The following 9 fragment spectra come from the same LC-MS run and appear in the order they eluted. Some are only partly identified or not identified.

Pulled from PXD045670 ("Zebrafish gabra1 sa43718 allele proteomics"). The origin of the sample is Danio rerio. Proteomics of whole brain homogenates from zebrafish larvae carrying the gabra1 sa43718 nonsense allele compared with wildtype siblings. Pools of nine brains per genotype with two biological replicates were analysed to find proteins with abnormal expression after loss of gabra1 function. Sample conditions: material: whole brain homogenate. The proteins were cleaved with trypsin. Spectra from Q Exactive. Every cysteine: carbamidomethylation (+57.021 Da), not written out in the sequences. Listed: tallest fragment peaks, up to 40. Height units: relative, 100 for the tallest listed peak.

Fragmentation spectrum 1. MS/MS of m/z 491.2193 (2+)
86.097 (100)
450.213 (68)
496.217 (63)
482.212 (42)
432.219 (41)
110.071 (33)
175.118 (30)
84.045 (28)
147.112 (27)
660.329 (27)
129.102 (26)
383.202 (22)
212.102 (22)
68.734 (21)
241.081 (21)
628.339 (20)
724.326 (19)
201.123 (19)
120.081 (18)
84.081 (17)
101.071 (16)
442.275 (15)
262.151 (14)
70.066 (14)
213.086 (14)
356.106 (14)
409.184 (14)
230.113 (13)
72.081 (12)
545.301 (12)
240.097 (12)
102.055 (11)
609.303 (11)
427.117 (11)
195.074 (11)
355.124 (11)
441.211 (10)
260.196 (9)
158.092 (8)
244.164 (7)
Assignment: QEDLSM[Oxidation]SR [confident]
Monoisotopic mass: 980.4233 Da; Precursor mass error: +0.8 ppm; Explained intensity: 58%; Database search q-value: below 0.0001; Precursor neutral mass: 980.424 Da
Peak labels: y1 = 175.118, y2 = 262.151, y3 = 409.184, y4 = 496.217, y5 = 609.303, y6 = 724.326, y1-NH3 = 158.092, y4-CH4SO = 432.219, y5-CH4SO = 545.301, y6-CH4SO = 660.329, b2-H2O = 240.097, b2-NH3 = 241.081, b3-H2O = 355.124, b3-NH3 = 356.106, a1 = 101.071, a2 = 230.113, precursor-H2O^2 = 482.212, internal-LS = 201.123, imm E-H2O = 84.045, imm L/I = 86.097, imm E = 102.055

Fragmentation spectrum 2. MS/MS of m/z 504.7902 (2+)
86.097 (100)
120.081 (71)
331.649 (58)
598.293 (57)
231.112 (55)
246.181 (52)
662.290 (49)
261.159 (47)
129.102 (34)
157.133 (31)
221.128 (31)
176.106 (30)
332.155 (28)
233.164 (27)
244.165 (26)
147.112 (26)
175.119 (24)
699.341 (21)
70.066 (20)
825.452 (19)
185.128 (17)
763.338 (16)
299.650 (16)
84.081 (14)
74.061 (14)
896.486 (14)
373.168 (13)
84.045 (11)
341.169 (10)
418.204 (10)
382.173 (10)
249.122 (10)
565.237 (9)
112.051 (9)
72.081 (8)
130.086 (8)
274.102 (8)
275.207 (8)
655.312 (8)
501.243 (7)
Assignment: IASDALYKK [probable]
Monoisotopic mass: 1007.5651 Da; Precursor mass error: +0.7 ppm; Explained intensity: 27%; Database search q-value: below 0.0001; Precursor neutral mass: 1007.566 Da
Peak labels: y1 = 147.112, y2 = 275.207, b2 = 185.128, y1-H2O = 129.102, y1-NH3 = 130.086, a2 = 157.133, a3 = 244.165, internal-ASD = 274.102, imm K-NH3 = 84.081, imm L/I = 86.097

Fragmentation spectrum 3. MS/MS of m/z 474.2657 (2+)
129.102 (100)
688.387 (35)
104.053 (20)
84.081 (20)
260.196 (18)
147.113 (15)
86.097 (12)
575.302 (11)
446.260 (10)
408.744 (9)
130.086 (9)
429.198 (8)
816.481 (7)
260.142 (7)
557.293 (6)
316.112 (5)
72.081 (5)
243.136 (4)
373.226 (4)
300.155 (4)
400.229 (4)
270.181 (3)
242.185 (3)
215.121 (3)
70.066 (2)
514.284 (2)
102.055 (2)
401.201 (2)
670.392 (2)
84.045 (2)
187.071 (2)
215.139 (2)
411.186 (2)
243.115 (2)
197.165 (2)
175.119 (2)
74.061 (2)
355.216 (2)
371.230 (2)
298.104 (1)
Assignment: MKLEGELK [confident]
Monoisotopic mass: 946.5158 Da; Precursor mass error: +1.2 ppm; Explained intensity: 93%; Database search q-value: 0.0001; Precursor neutral mass: 946.517 Da
Peak labels: y1 = 147.113, y2 = 260.196, y4 = 446.260, y5 = 575.302, y6 = 688.387, y7 = 816.481, y7^2 = 408.744, b2 = 260.142, b3 = 373.226, y1-H2O = 129.102, y1-NH3 = 130.086, y2-H2O = 242.185, y3-H2O = 371.230, y4-NH3^2 = 215.121, y5-H2O = 557.293, y7-NH3^2 = 400.229, b2-NH3 = 243.115, b3-H2O = 355.216, internal-EG = 187.071, internal-LE-CO = 215.139, internal-LE = 243.136, internal-EGE-H2O = 298.104, internal-LEG = 300.155, internal-EGE = 316.112, internal-LEGE = 429.198, imm E-H2O = 84.045, imm K-NH3 = 84.081, imm L/I = 86.097, imm E = 102.055, imm M = 104.053

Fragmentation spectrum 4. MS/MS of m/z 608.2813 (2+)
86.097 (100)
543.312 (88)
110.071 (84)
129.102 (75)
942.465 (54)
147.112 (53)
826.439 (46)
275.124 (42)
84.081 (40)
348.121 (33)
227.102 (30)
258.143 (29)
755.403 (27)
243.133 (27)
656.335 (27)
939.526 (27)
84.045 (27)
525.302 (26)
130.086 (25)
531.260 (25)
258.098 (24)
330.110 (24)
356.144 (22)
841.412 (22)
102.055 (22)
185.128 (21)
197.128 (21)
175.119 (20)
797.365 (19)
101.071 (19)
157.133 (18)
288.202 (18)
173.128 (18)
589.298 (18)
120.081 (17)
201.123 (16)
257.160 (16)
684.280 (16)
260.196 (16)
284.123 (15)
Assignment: ATVM[Oxidation]IYDDGSK [possible]; else ATVM[Oxidation]LYDDGSK [possible]
Precursor neutral mass: 1214.548 Da
Peak labels (top candidate): y1 = 147.112, y6 = 684.280, y7 = 797.365, y1-H2O = 129.102, y1-NH3 = 130.086, imm K-NH3 = 84.081, imm L/I = 86.097
Likely also present: RLDEAAVALQK/2 at m/z 607.35, with b6 = 656.335, b7 = 755.403, b8 = 826.439, b9 = 939.526

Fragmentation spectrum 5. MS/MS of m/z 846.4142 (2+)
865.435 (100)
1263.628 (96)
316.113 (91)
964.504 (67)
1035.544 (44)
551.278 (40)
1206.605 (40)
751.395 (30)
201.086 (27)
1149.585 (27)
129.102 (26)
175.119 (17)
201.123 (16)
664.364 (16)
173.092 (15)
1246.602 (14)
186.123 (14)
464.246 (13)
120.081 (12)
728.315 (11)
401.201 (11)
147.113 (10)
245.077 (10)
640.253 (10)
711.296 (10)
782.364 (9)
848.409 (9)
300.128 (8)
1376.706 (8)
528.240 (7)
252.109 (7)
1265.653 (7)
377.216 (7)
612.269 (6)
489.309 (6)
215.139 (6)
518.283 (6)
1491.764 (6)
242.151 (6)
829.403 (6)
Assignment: AEDLGGNAVNSLSSTTR [confident]
Monoisotopic mass: 1690.8122 Da; Precursor mass error: +1.0 ppm; Explained intensity: 83%; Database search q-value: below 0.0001; Precursor neutral mass: 1690.814 Da
Peak labels: y1 = 175.119, y3 = 377.216, y4 = 464.246, y5 = 551.278, y6 = 664.364, y7 = 751.395, y8 = 865.435, y9 = 964.504, y10 = 1035.544, y11 = 1149.585, y12 = 1206.605, y13 = 1263.628, y14 = 1376.706, b2 = 201.086, b3 = 316.113, b8 = 728.315, y8-NH3 = 848.409, y13-NH3 = 1246.602, b7-NH3 = 640.253, b8-NH3 = 711.296, a2 = 173.092, internal-SL = 201.123, internal-ED = 245.077, internal-GGNA = 300.128

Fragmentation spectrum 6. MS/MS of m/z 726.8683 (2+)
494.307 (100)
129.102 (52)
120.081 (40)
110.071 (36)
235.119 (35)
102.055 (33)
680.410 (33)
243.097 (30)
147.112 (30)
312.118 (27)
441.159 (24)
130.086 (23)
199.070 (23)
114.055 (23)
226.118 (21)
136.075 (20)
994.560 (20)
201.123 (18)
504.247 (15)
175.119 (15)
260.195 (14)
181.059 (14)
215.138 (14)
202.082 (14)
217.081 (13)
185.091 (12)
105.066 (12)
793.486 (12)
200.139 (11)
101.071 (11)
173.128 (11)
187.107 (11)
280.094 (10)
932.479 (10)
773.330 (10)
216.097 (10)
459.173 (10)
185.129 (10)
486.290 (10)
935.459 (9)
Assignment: [Acetyl]-AESESNISVPHLK [confident]
Monoisotopic mass: 1451.7256 Da; Precursor mass error: -2.5 ppm; Explained intensity: 71%; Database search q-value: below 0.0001; Precursor neutral mass: 1451.722 Da
Peak labels: y1 = 147.112, y2 = 260.195, y4 = 494.307, y6 = 680.410, y7 = 793.486, y9 = 994.560, b1 = 114.055, b2 = 243.097, b4 = 459.173, b7 = 773.330, y1-H2O = 129.102, y1-NH3 = 130.086, b3-H2O = 312.118, b4-H2O = 441.159, internal-IS-CO = 173.128, internal-SV = 187.107, internal-ES-H2O = 199.070, internal-IS = 201.123, internal-SN = 202.082, internal-ES = 217.081, internal-PH = 235.119, imm E = 102.055, imm H = 110.071

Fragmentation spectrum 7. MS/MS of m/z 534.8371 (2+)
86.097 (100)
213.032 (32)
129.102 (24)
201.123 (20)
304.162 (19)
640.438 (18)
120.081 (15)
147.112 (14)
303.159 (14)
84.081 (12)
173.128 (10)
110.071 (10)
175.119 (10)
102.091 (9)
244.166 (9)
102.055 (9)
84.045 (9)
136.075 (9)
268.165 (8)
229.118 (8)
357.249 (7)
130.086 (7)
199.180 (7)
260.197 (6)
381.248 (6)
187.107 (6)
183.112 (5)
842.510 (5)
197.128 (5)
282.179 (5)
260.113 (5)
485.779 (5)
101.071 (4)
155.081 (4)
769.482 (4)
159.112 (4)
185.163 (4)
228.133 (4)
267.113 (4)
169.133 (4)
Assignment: LSVEPVAIIK [confident]
Monoisotopic mass: 1067.6590 Da; Precursor mass error: +0.6 ppm; Explained intensity: 62%; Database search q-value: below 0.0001; Precursor neutral mass: 1067.660 Da
Peak labels: y1 = 147.112, y2 = 260.197, y6 = 640.438, y7 = 769.482, b2 = 201.123, y1-H2O = 129.102, y1-NH3 = 130.086, b2-H2O = 183.112, b3-H2O = 282.179, a2 = 173.128, internal-SV-CO = 159.112, internal-PV-CO = 169.133, internal-SV = 187.107, internal-PV = 197.128, internal-VE = 229.118, internal-PVA = 268.165, internal-PVAI = 381.248, imm E-H2O = 84.045, imm K-NH3 = 84.081, imm L/I = 86.097, imm E = 102.055

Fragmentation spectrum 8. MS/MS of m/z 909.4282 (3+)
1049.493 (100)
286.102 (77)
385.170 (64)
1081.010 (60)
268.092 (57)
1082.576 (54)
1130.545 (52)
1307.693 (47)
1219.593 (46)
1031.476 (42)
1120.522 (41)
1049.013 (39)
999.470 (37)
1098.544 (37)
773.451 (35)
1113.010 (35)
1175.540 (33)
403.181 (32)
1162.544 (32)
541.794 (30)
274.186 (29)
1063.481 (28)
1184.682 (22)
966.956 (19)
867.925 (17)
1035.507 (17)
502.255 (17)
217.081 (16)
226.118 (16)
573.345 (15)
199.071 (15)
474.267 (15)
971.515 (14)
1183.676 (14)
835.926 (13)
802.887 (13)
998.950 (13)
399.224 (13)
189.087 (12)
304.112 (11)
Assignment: DTSVVVEM[Oxidation]DNSRNLDM[Oxidation]DSIVAEVR [confident]
Monoisotopic mass: 2725.2535 Da; Precursor mass error: +3.4 ppm; Explained intensity: 48%; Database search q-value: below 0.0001; Precursor neutral mass: 2725.263 Da
Peak labels: y2 = 274.186, y4 = 474.267, y5 = 573.345, y7 = 773.451, y9 = 1035.507, y15^2 = 867.925, y17^2 = 998.950, y18^2 = 1063.481, y19^2 = 1113.010, b2 = 217.081, b3 = 304.112, b4 = 403.181, b5 = 502.255, y9-CH4SO = 971.515, y15-CH4SO^2 = 835.926, y17-CH4SO^2 = 966.956, y18-CH4SO^2 = 1031.476, y19-CH4SO^2 = 1081.010, b2-H2O = 199.071, b3-H2O = 286.102, b4-H2O = 385.170, a2 = 189.087, internal-VAEV = 399.224

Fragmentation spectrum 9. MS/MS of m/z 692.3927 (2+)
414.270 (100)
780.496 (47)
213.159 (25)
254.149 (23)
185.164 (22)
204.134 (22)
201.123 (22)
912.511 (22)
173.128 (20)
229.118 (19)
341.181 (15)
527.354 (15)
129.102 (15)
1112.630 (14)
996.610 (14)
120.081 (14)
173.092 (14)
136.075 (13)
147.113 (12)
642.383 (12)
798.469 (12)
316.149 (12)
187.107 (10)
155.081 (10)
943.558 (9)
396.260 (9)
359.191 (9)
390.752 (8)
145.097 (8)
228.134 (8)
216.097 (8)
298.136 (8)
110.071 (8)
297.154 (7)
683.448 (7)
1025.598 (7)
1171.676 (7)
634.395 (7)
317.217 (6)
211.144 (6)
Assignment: ATVSLNGVDIPLGK [probable]
Monoisotopic mass: 1382.7769 Da; Precursor mass error: -4.4 ppm; Explained intensity: 66%; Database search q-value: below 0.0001; Precursor neutral mass: 1382.771 Da
Peak labels: y1 = 147.113, y2 = 204.134, y3 = 317.217, y4 = 414.270, y5 = 527.354, y6 = 642.383, y8 = 798.469, y9 = 912.511, y10 = 1025.598, y11 = 1112.630, b2 = 173.092, b4 = 359.191, y1-H2O = 129.102, y2-NH3 = 187.107, y4-H2O = 396.260, b2-H2O = 155.081, b3-H2O = 254.149, b4-H2O = 341.181, a2 = 145.097, internal-TV-CO = 173.128, internal-TV = 201.123, internal-IP = 211.144, internal-LN = 228.134, internal-DI = 229.118